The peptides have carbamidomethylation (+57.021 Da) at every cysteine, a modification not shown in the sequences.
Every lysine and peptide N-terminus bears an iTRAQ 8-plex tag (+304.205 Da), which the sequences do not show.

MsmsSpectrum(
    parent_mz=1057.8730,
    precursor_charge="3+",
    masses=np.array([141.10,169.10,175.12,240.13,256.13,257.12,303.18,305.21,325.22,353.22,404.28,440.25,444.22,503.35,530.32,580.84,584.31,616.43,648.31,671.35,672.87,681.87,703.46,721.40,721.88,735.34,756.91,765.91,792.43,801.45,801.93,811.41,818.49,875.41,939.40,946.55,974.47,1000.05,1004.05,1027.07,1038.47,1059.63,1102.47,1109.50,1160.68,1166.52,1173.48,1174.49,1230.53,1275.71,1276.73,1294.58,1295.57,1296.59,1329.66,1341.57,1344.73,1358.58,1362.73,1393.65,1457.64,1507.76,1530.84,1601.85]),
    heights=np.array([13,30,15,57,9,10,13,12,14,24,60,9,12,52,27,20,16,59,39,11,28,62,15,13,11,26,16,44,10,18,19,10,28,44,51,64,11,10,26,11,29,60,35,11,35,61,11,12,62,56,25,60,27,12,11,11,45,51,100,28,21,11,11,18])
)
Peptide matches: {"VVISDQLTDSPAALVQGAYGM[+15.9949]SPTM[+15.9949]QR": "99%"}
Elemental formula: C128[13C]7H223N36[15N]O46S2 | Calculated mass: 3170.5895 Da | Precursor mass error: +2.4 ppm | Backbone bonds with an ion: 22 of 26 | Organism: Phaeodactylum tricornutum | Observed mass: 3170.597 Da | Residues the ladder does not order: P11-A12, G20-M21, P23-M25
Annotation: 175.12 = y(1) +R, 303.18 = y(2) +Q, 648.31 = y(5) +PTM[+15.9949], 735.34 = y(6) +S, 939.40 = y(8) +GM[+15.9949], 1102.47 = y(9) +Y, 1173.48 = y(10) +A, 1230.53 = y(11) +G, 1358.58 = y(12) +Q, 1457.64 = y(13) +V, 404.28 = b(1) +V, 503.35 = b(2) +V, 616.43 = b(3) +I, 703.46 = b(4) +S, 818.49 = b(5) +D, 946.55 = b(6) +Q, 1059.63 = b(7) +L, 1160.68 = b(8) +T, 1275.71 = b(9) +D, 1362.73 = b(10) +S, 1530.84 = b(12) +PA, 1601.85 = b(13) +A, 584.31 = y(5)-CH4SO, 875.41 = y(8)-CH4SO, 1038.47 = y(9)-CH4SO, 1109.50 = y(10)-CH4SO, 1166.52 = y(11)-CH4SO, 1294.58 = y(12)-CH4SO, 1341.57 = y(12)-NH3, 1393.65 = y(13)-CH4SO, 1344.73 = b(10)-H2O, 141.10 = internal PA-CO, 169.10 = internal PA, 240.13 = internal PAA, 256.13 = internal SPA, 257.12 = internal QGA, 353.22 = internal PAAL, 1174.49 = y(10)+i

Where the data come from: Origin (species): Phaeodactylum tricornutum. Experimental condition: material: cells. Cleaved with trypsin. Recorded on LTQ Orbitrap Velos.